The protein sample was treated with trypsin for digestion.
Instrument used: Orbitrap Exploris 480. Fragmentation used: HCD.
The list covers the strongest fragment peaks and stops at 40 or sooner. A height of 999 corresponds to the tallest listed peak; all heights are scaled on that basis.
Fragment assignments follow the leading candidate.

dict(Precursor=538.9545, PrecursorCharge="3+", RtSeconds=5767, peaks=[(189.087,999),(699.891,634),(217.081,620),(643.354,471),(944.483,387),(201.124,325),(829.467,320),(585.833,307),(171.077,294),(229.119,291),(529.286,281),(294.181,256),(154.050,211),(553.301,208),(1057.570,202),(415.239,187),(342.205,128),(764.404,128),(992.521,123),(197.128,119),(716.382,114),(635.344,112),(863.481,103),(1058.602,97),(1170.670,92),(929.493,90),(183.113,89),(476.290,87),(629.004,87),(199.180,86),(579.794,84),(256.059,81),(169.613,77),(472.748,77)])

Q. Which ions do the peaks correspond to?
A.
m/z 294.181: y2 +FK
m/z 716.382: y5 +RHE
m/z 829.467: y6 +I
m/z 415.239: y6++
m/z 944.483: y7 +D
m/z 472.748: y7++
m/z 1057.570: y8 +L
m/z 529.286: y8++
m/z 1170.670: y9 +L
m/z 585.833: y9++
m/z 643.354: y10++ +D
m/z 699.891: y11++ +I
m/z 764.404: y12++ +E
m/z 217.081: b2 +SE
m/z 189.087: a2
m/z 201.124: int(ID-CO)
m/z 229.119: int(ID)

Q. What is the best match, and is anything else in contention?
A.
1) SEIDLLDIRHEFK, 0.99

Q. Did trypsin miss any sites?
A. 1, located after R9.

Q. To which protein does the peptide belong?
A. Annexin A3 (Anxa3, O35639), residues 280 to 292.

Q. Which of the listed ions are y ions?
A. y2, y5, y6, y7, y8, y9, y10, y11 and y12.

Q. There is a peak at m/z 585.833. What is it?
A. The peak at m/z 585.833 is the ion y9++, which here means the last 9 residues (LLDIRHEFK), charge 2+.